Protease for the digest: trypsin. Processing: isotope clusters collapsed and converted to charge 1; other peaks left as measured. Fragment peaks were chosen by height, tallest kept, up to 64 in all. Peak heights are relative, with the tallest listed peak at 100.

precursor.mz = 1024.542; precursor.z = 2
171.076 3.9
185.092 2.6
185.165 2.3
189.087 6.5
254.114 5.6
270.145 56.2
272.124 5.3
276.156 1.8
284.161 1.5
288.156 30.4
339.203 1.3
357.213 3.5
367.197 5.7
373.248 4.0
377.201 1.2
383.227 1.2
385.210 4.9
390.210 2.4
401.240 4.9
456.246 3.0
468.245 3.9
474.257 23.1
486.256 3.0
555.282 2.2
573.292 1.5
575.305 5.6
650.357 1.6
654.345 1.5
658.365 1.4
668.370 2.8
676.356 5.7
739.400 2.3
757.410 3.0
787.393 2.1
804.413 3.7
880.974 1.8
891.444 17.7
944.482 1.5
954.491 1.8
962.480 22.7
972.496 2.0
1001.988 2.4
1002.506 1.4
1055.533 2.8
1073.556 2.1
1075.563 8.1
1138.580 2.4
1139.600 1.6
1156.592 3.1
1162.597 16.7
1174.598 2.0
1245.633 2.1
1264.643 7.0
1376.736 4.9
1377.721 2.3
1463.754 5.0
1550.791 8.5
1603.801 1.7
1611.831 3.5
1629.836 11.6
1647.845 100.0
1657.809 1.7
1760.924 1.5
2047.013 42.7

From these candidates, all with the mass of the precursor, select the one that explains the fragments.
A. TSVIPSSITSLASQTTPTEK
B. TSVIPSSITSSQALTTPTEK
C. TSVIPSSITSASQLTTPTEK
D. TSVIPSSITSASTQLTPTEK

(A)

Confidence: very strong
Fragment matches:
b_2-H2O: 171.076
internal PS: 185.092
b_2: 189.087
internal PSS-H2O: 254.114
b_3-H2O: 270.145
internal PSS: 272.124
y_2: 276.156
b_3: 288.156
a_4: 373.248
y_3: 377.201
b_4-H2O: 383.227
internal IPSS: 385.210
b_4: 401.240
y_4-H2O: 456.246
y_4: 474.257
internal PSSIT: 486.256
y_11-NH3 2+: 573.292
y_5: 575.305
b_7-H2O: 654.345
y_6: 676.356
y_7: 804.413
y_17 2+: 880.974
y_8: 891.444
y_9: 962.480
y_10: 1075.563
y_11: 1162.597
y_12-H2O: 1245.633
y_13: 1376.736
y_14: 1463.754
y_15: 1550.791
y_16-H2O: 1629.836
y_16: 1647.845
y_17: 1760.924